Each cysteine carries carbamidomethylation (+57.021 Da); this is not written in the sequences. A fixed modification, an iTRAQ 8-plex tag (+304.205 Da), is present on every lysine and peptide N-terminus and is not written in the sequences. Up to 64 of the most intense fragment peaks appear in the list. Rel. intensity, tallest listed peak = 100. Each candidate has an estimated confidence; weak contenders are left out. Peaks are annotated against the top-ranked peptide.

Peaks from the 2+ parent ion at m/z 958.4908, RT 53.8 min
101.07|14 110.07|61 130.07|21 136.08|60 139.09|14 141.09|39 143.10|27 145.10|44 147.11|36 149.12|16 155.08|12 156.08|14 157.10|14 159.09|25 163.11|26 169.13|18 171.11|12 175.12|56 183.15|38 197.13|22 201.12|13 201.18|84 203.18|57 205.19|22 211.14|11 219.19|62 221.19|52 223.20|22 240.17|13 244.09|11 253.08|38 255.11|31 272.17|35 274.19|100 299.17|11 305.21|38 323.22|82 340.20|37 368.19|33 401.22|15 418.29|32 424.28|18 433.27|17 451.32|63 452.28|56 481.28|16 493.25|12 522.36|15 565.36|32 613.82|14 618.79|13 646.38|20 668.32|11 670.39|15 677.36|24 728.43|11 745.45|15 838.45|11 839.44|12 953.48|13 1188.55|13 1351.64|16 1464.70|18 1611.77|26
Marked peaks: y1 (175.12), y2 (274.19), y10 (1188.55), y11 (1351.64), y12 (1464.70), b1 (452.28), b2 (565.36), b3 (728.43), a1 (424.28), immonium H (110.07), immonium Y (136.08), immonium W (159.09)
Proposed peptides:
* FLYFSNWAHGDVR: probable
Modifications: only the fixed ones
Elemental formula: C84[13C]7H126N23[15N]O22
Calculated monoisotopic mass: 1914.9684 Da
Explained intensity: 25%
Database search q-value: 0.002
Order not fixed by the main ion series: F4-D11

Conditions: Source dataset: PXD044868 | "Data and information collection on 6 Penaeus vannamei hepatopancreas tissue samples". Derived from Penaeus vannamei. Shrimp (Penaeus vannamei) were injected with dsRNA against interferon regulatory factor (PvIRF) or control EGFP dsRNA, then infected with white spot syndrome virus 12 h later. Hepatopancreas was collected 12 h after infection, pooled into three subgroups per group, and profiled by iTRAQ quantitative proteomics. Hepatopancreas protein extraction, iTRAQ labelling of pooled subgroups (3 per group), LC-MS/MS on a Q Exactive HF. Conditions of this sample: material: hepatopancreas; treatment: white spot syndrome virus infection; time: 12 h post infection. Proteins were subjected to digestion with trypsin. Instrument = Q Exactive HF.